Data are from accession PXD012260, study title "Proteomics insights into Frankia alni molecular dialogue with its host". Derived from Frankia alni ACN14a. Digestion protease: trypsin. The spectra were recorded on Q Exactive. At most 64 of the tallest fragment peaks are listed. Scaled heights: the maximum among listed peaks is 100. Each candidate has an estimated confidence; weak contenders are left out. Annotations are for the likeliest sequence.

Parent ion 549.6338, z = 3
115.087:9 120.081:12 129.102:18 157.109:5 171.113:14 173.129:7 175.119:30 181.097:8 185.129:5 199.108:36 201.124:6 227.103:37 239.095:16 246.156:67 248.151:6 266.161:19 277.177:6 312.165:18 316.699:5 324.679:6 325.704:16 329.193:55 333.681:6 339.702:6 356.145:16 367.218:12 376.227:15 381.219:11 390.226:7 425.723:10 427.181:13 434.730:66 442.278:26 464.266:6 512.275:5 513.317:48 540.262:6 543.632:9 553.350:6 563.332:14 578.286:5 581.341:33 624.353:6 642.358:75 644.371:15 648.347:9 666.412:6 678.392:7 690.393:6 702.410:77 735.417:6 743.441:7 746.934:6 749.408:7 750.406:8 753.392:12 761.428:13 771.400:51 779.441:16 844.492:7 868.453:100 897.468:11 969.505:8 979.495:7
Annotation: 175.119 y1+, 329.193 y3+, 442.278 y4+, 513.317 y5+, 642.358 y6+, 771.400 y7+, 868.453 y8+, 434.730 y8++, 969.505 y9+, 266.161 b2+, 581.341 b5+, 678.392 b6+, 339.702 b6++, 779.441 b7+, 390.226 b7++, 157.109 y1-H2O+, 312.165 y3-NH3+, 624.353 y6-H2O+, 753.392 y7-H2O+, 425.723 y8-H2O++, 248.151 b2-H2O+, 563.332 b5-H2O+, 761.428 b7-H2O+, 381.219 b7-H2O++, 553.350 a5+, 543.632 p-H2O+++, 171.113 PT-CO internal, 181.097 PT-H2O internal, 185.129 AL internal, 199.108 PT internal, 227.103 PE internal, 356.145 PEE internal, 427.181 PEEA internal
Sequence: HKTTLPTPEEALPGR [99%]
PTMs: none; Calculated mass: 1645.8788 Da; Mass error: +0.5 ppm; Explained intensity: 67%; Backbone bonds with an ion: 10 of 14; From protein: Peptide methionine sulfoxide reductase MsrA (msrA, Q0RCK0); Precursor neutral mass: 1645.880 Da; Order not fixed by the main ion series: H1-K2, T3-L5, P13-G14